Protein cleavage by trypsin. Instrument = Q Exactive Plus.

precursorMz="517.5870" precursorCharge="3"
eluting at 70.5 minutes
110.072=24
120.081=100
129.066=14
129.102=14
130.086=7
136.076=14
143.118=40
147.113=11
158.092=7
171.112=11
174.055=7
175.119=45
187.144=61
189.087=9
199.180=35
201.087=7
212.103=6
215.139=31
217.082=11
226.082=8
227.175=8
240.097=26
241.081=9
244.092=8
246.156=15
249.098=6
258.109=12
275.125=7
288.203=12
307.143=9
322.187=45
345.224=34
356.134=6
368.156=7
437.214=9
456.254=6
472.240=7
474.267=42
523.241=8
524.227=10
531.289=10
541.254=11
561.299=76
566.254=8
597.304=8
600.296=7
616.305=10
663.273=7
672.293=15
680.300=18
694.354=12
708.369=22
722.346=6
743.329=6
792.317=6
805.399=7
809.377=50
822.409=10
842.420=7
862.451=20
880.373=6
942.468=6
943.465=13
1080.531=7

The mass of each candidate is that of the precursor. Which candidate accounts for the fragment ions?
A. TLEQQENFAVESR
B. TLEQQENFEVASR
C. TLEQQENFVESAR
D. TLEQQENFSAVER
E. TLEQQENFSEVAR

Result: E, TLEQQENFSEVAR. Matches (b and y ions) = 7 for A, 7 for B, 8 for C, 8 for D and 10 for E.

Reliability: firm, 99%
Matched peaks:
120.081,immonium F
143.118,int(VA-CO)
158.092,y1-NH3
171.112,int(VA)
175.119,y1
187.144,a2
189.087,int(SE-CO)
215.139,b2
217.082,int(SE)
226.082,int(EN-H2O)
240.097,int(EQ-H2O)
244.092,int(EN)
246.156,y2
258.109,int(EQ)
345.224,y3
456.254,y4-H2O
472.240,b4
474.267,y4
561.299,y5
600.296,b5
708.369,y6
822.409,y7